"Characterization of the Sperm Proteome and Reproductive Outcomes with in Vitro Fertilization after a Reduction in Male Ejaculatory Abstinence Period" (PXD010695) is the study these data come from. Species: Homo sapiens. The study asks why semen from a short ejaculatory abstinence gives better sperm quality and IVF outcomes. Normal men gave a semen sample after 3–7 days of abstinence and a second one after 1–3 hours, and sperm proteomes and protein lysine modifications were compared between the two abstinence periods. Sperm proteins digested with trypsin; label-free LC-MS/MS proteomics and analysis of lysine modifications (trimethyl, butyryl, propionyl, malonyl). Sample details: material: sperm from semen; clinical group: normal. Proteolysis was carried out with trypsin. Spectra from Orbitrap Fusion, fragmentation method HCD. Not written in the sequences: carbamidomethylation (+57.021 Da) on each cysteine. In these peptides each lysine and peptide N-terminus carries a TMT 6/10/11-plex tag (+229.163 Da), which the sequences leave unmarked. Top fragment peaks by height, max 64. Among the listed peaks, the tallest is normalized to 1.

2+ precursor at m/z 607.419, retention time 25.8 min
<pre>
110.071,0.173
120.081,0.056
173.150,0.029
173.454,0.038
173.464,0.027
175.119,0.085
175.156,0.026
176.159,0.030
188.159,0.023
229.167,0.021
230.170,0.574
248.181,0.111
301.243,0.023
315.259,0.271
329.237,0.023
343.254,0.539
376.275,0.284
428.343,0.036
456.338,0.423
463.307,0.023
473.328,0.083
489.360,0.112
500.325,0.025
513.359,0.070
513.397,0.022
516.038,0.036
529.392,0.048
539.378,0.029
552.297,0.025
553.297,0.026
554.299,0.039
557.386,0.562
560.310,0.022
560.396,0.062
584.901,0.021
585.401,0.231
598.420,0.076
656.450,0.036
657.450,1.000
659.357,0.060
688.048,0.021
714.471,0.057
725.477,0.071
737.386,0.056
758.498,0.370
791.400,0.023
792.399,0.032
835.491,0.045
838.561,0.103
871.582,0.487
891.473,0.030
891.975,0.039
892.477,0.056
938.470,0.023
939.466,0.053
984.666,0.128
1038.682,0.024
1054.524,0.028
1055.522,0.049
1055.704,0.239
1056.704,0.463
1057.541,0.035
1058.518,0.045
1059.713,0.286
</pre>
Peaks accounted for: 230.170 whole tag | 315.259 a1 | 343.254 b1 | 376.275 y1 | 428.343 a2 | 456.338 b2 | 489.360 y2 | 529.392 a3 | 539.378 b3-H2O | 557.386 b3 | 560.396 y3 | 657.450 y4 | 725.477 b5 | 758.498 y5 | 838.561 b6 | 871.582 y6
Plausible peptides:
1) ILTPALK (secure)
PTMs: only the fixed ones; Intensity explained: 61%; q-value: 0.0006; Source protein: Selenocysteine-specific elongation factor (EEFSEC, P57772); Position in protein: 543-549; Measured neutral mass: 1212.823 Da